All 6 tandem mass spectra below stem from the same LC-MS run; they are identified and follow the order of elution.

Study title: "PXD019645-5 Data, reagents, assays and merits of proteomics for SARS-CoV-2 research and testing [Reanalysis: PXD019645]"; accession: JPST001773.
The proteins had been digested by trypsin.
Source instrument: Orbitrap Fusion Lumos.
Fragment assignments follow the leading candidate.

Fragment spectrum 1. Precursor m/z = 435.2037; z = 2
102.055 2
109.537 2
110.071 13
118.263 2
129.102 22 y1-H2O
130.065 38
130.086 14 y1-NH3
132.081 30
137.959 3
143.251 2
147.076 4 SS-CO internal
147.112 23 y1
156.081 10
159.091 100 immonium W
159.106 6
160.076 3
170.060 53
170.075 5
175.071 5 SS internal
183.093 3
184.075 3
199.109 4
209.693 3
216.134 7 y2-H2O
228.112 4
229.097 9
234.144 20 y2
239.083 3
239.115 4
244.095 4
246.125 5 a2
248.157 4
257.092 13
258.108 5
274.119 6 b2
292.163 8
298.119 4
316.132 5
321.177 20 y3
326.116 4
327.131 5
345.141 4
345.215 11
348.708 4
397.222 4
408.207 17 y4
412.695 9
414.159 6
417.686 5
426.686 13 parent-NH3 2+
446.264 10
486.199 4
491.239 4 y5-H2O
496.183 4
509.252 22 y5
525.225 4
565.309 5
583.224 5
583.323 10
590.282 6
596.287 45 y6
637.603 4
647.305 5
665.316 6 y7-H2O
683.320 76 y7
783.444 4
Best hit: WSSTSSSK [very strong]
Modified residues: none
Formula: C36H56N10O15
Precursor mass error: +0.2 ppm
Measured neutral mass: 868.393 Da

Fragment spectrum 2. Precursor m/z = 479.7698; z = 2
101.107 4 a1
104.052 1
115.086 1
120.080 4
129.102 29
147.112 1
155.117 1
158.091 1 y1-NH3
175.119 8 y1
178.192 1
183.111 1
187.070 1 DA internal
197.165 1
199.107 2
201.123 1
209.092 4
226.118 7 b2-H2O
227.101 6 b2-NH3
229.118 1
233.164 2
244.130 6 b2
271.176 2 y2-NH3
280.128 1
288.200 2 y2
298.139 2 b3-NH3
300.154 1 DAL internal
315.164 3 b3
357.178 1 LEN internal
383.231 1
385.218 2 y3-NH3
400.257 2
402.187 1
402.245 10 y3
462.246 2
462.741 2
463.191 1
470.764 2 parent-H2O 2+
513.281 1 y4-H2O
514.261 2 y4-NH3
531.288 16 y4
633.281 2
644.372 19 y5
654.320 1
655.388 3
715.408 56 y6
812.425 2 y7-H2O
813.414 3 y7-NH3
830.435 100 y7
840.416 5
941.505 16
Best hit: KDALENLR [very strong]
Modified residues: none
Formula: C40H71N13O14
Precursor mass error: +0.7 ppm
Measured neutral mass: 957.525 Da

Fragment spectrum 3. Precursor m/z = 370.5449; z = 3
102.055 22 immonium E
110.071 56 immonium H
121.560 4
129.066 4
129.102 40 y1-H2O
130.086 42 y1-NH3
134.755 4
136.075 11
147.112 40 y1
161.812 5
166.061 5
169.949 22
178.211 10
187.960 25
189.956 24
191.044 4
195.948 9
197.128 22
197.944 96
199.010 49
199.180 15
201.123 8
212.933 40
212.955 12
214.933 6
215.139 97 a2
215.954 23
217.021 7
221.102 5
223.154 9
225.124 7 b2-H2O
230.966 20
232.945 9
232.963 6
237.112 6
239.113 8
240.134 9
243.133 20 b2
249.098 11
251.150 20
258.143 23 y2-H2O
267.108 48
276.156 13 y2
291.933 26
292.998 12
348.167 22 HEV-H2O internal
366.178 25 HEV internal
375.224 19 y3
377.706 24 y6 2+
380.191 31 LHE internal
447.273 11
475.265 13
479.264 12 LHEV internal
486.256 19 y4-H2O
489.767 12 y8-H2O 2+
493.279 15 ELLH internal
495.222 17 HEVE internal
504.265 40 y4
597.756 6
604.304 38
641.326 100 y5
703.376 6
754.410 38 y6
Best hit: LELLHEVEK [very strong]
Modified residues: none
Formula: C50H84N12O16
Precursor mass error: +0.0 ppm
Measured neutral mass: 1108.613 Da

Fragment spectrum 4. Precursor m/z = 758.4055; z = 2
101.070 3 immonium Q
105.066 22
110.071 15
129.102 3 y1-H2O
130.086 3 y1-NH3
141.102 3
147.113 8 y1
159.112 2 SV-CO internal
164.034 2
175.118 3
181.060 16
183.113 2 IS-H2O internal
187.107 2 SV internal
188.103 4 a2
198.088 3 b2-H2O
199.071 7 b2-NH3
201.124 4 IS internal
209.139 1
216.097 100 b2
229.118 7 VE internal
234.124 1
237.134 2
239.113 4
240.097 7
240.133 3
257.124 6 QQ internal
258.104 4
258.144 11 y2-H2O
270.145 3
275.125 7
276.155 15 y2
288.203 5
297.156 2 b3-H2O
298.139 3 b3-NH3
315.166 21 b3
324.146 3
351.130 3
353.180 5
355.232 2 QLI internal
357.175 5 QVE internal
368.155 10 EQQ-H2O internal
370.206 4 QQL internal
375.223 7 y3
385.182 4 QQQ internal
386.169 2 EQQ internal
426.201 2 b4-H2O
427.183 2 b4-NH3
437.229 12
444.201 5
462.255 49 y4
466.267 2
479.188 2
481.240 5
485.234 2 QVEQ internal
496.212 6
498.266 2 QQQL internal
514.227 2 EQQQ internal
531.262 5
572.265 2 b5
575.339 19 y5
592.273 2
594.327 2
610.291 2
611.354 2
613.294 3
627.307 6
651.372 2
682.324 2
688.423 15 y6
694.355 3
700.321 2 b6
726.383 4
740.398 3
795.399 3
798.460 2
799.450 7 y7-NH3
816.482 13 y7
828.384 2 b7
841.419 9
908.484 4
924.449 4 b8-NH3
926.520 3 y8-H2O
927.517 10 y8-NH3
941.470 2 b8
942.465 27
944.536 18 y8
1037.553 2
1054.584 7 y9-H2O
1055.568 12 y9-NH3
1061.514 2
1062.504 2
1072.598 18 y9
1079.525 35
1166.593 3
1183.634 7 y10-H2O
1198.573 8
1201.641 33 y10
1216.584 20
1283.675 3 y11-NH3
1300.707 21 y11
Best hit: SQVEQQQLISVEK [very strong]
Modified residues: none
Formula: C64H110N18O24
Precursor mass error: +1.6 ppm
Measured neutral mass: 1514.796 Da

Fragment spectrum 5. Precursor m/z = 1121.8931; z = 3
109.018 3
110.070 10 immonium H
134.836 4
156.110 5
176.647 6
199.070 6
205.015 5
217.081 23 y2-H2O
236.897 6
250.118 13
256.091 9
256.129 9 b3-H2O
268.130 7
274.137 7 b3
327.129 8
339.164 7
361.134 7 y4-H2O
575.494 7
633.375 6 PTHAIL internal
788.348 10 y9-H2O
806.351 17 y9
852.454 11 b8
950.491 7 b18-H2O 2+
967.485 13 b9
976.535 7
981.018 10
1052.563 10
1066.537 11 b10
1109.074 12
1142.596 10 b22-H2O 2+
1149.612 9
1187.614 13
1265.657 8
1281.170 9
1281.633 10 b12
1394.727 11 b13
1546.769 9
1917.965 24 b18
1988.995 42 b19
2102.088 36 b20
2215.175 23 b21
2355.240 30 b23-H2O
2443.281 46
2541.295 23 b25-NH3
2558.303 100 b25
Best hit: SSVLSQLHDVTNLSTPTHAILSAANPTSAAGSES [strong]
Modified residues: none
Formula: C141H231N41O54
Precursor mass error: -0.5 ppm
Measured neutral mass: 3362.657 Da

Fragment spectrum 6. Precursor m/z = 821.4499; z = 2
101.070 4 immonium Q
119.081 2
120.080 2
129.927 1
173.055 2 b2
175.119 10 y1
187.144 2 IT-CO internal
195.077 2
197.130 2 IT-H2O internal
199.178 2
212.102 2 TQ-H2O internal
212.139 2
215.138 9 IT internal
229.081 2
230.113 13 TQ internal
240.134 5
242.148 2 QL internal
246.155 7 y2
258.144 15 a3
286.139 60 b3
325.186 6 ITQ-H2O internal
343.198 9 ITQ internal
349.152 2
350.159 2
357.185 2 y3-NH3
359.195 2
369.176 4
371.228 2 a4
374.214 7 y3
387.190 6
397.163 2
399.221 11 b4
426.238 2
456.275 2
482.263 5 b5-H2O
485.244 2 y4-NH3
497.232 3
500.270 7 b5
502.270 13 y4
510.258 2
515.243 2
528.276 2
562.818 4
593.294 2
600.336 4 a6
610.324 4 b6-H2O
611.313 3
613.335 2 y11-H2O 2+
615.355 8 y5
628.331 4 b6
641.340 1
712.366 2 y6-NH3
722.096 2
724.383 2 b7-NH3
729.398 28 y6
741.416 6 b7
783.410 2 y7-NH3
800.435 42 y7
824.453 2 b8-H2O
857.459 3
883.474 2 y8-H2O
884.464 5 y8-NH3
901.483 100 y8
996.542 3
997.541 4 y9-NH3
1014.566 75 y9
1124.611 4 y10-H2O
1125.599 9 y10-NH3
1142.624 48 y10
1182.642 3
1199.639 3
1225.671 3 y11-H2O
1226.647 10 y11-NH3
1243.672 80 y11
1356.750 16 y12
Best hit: DGIITQLTANLQQAR [very strong]
Modified residues: none
Formula: C69H120N22O24
Precursor mass error: +0.4 ppm
Measured neutral mass: 1640.885 Da